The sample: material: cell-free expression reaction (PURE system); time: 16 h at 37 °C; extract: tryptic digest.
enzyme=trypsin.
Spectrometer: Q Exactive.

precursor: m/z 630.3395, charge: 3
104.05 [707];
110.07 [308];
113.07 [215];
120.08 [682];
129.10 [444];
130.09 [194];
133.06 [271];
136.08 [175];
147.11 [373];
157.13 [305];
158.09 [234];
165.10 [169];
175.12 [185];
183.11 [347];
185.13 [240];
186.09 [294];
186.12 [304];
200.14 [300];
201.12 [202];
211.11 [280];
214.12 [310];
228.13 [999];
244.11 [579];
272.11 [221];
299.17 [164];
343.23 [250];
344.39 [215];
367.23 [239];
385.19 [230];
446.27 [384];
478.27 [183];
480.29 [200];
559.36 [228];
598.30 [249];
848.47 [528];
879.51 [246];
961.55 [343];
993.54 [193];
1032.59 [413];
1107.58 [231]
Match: [Delta:H(2)C(2)]-NMINVALNNGTLQHPVK (0.90)
Modifications: an acetaldehyde adduct on the N-terminus | Precursor mass error: -1.2 ppm | Bond coverage: 9 of 16 | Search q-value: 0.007
Interpreted peaks:
- 104.05: immonium M
- 110.07: immonium H
- 113.07: a1
- 129.10: y1-H2O
- 130.09: y1-NH3
- 147.11: y1
- 244.11: a2
- 272.11: b2
- 299.17: int. ALN
- 343.23: y3
- 385.19: b3
- 480.29: y4
- 598.30: b5
- 879.51: y8
- 993.54: y9
- 1107.58: y10